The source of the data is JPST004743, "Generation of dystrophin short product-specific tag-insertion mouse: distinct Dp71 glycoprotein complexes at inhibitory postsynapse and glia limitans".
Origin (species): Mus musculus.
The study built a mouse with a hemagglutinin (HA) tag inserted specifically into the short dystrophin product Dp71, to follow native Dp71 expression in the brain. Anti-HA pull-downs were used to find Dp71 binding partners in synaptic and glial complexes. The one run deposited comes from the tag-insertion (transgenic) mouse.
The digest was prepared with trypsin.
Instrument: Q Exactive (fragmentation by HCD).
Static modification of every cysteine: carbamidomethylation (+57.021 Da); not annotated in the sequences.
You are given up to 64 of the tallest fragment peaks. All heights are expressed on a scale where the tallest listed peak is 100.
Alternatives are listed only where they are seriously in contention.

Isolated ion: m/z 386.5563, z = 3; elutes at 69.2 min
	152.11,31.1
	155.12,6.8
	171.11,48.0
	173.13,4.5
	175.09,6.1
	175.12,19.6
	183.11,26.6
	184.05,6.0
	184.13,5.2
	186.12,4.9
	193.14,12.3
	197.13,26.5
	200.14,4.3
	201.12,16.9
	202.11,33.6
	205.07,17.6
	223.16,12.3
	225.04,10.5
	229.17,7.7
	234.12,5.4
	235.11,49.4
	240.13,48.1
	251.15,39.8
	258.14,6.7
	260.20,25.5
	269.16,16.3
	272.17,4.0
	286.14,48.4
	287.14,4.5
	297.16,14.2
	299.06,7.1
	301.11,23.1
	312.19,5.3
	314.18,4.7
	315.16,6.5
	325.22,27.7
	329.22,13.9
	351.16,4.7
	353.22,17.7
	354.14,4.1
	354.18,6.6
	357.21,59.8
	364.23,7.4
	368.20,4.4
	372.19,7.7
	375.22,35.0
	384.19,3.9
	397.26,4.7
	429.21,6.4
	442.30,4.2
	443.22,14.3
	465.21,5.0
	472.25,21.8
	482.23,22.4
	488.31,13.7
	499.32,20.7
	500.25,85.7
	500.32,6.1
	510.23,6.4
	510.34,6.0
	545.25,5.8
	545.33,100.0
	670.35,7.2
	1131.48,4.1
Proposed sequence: KADAGGLGIS[Formyl]IK
Posterior probability: 90%
Calculated monoisotopic mass: 1156.6452 Da | Intensity explained: 45% | Bond coverage: 8 of 11 | Protein match: Alpha-1-syntrophin (Snta1, Q61234) | Position in protein: 86-97 | Organism: Mus musculus | Residues the ladder does not order: K1-A2, A4-G5, I11-K12
Assignments: y2 at 260.20, y3 at 375.22, y4 at 488.31, y5 at 545.33, b2 at 200.14, b3 at 315.16, b5 at 443.22, b6 at 500.25, b8 at 670.35, y3-H2O at 357.21, b2-NH3 at 183.11, b3-H2O at 297.16, b4-H2O at 368.20, b6-H2O at 482.23, a6 at 472.25, GIS[Formyl] internal at 286.14, DAGG internal at 301.11